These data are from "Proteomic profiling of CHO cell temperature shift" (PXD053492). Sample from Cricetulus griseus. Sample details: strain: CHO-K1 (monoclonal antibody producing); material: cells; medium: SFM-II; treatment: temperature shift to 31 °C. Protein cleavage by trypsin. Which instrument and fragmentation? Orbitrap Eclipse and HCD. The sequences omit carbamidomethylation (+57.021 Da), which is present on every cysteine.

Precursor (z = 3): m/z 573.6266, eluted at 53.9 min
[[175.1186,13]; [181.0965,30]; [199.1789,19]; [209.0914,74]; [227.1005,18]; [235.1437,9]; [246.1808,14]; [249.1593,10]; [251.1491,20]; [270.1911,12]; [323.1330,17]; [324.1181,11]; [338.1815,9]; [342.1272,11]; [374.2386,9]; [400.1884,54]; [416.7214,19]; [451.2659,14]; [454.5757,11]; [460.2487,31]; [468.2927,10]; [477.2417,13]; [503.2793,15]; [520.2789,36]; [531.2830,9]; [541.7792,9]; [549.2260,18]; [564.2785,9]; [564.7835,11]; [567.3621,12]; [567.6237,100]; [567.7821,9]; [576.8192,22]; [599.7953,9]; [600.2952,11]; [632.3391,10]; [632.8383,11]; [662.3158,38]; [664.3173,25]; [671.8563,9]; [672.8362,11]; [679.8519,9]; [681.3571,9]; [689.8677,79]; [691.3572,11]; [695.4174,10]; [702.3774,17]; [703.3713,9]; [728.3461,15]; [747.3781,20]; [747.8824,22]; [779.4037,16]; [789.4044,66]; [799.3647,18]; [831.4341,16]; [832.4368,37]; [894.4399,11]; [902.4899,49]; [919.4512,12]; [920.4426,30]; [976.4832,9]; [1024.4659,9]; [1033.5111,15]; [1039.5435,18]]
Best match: QPDPEIHLSQAEQVK
Estimated confidence: 0.99
Modifications: none
Error: -3.2 ppm
Explained intensity: 70%
Bond coverage: 10 of 14
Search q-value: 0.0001
Observed mass: 1717.858 Da
Order not shown by the fragments: Q1-P2, P4-E5, Q10-A11, V14-K15
Fragment matches:
[[175.1186,13] <?>; [181.0965,30] <?>; [199.1789,19] <?>; [209.0914,74] <b2-NH3>; [227.1005,18] <internal PE>; [235.1437,9] <?>; [246.1808,14] <y2>; [249.1593,10] <?>; [251.1491,20] <internal IH>; [270.1911,12] <?>; [323.1330,17] <b3-H2O>; [324.1181,11] <b3-NH3>; [338.1815,9] <internal HLS>; [342.1272,11] <internal DPE>; [374.2386,9] <y3>; [400.1884,54] <b7-H2O²⁺>; [416.7214,19] <?>; [451.2659,14] <internal IHLS>; [454.5757,11] <?>; [460.2487,31] <y12³⁺>; [468.2927,10] <?>; [477.2417,13] <internal PEIH>; [503.2793,15] <y4>; [520.2789,36] <y9²⁺>; [531.2830,9] <?>; [541.7792,9] <?>; [549.2260,18] <b5-H2O>; [564.2785,9] <b10-H2O²⁺>; [564.7835,11] <b10-H2O²⁺+i>; [567.3621,12] <?>; [567.6237,100] <parent-H2O³⁺>; [567.7821,9] <?>; [576.8192,22] <y10²⁺>; [599.7953,9] <b11-H2O²⁺>; [600.2952,11] <b11-H2O²⁺+i>; [632.3391,10] <y11-H2O²⁺>; [632.8383,11] <y11-H2O²⁺+i>; [662.3158,38] <b6-H2O>; [664.3173,25] <b12-H2O²⁺>; [671.8563,9] <?>; [672.8362,11] <?>; [679.8519,9] <?>; [681.3571,9] <y12-NH3²⁺>; [689.8677,79] <y12²⁺>; [691.3572,11] <?>; [695.4174,10] <?>; [702.3774,17] <y6>; [703.3713,9] <?>; [728.3461,15] <b13-H2O²⁺>; [747.3781,20] <y13²⁺>; [747.8824,22] <y13²⁺+i>; [779.4037,16] <?>; [789.4044,66] <y7>; [799.3647,18] <b7-H2O>; [831.4341,16] <?>; [832.4368,37] <?>; [894.4399,11] <?>; [902.4899,49] <y8>; [919.4512,12] <?>; [920.4426,30] <?>; [976.4832,9] <?>; [1024.4659,9] <?>; [1033.5111,15] <?>; [1039.5435,18] <y9>]